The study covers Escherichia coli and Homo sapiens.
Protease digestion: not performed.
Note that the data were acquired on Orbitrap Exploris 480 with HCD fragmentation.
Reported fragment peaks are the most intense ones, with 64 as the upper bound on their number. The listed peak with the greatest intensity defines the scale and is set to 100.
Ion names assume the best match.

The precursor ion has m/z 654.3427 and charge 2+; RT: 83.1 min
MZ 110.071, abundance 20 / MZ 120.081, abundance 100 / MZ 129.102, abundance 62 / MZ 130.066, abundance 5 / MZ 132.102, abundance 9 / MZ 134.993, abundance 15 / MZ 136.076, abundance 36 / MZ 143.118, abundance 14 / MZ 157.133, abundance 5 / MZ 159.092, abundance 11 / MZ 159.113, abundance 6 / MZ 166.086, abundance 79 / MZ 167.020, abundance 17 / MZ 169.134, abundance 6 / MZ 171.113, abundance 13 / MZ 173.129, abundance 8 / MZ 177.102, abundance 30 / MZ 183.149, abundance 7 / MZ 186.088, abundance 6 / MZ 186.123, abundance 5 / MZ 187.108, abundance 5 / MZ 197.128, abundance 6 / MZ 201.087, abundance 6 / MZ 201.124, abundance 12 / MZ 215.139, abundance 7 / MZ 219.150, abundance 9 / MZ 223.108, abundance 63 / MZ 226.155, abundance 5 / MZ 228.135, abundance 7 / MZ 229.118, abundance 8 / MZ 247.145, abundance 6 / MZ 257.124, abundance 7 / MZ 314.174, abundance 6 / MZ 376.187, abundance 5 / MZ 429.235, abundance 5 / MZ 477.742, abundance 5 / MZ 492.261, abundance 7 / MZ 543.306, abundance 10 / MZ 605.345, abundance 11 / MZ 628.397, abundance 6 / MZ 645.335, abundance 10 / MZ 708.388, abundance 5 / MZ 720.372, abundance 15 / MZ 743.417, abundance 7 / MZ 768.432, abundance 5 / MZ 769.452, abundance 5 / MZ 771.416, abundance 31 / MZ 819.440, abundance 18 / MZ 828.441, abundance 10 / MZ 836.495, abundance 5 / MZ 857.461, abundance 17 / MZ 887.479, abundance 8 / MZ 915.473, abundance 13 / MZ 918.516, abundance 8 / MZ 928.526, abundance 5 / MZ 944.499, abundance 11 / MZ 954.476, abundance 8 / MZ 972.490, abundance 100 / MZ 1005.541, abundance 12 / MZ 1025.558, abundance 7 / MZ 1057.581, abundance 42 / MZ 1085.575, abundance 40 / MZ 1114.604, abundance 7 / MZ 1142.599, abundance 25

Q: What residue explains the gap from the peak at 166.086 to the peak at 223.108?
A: The interval measures 57.022 and matches glycine (G), residue mass 57.021.

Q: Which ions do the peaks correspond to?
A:
166.086 → y1 +F
223.108 → y2 +G
543.306 → b4
771.416 → b6 +LD
828.441 → b7 +G
915.473 → b8 +S
972.490 → b9 +G
1085.575 → b10 +L
1142.599 → b11 +G
954.476 → b9-18
477.742 → b9-18^2+
743.417 → a6
887.479 → a8
944.499 → a9
1057.581 → a10
1114.604 → a11
645.335 → precursor-18^2+
143.118 → internal GL-28
171.113 → internal GL
173.129 → internal LS-28
201.124 → internal LS
228.135 → internal GLG
229.118 → internal LD
120.081 → immonium F
159.092 → immonium W

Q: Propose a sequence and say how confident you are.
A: RLSWLDGSGLGF 99%